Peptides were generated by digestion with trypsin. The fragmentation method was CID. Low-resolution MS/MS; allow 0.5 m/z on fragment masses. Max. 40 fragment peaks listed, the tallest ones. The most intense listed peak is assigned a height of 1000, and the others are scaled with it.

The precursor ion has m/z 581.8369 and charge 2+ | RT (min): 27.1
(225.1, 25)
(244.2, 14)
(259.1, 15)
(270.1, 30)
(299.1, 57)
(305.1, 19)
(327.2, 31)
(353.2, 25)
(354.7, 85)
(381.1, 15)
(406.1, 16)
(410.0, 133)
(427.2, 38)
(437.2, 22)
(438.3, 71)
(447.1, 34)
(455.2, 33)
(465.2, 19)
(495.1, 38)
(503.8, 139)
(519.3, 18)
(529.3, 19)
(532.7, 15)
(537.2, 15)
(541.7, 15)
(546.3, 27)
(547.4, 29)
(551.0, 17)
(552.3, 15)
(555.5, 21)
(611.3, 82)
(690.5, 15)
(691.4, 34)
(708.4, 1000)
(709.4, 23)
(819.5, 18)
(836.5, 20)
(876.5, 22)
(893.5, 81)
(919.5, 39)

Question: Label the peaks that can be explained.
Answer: y2 244.2 | y5 611.3 | y6 708.4 | y6²⁺ 354.7 | y8 893.5 | y9²⁺ 503.8 | b3 270.1 | b4 327.2 | b5 455.2 | b9 919.5 | y6-NH3 691.4 | y8-NH3 876.5 | b5-H2O 437.2 | b5-NH3 438.3 | a4 299.1 | a5 427.2 | y6 iso1 709.4

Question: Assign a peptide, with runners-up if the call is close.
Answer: GVLGQPPNRPK
ID confidence: 0.99

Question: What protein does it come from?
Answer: Neurexophilin-3 (Nxph3, Q91VX5, Mus musculus), residues 77 to 87.

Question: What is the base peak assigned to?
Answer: m/z 708.4 is identified as y6, representing the last 6 residues (PPNRPK), charge 1+.

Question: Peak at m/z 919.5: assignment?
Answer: mz=919.5; ion=b9; description=the first 9 residues (GVLGQPPNR), charge 1+

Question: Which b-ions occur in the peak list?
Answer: b3, b4, b5 and b9.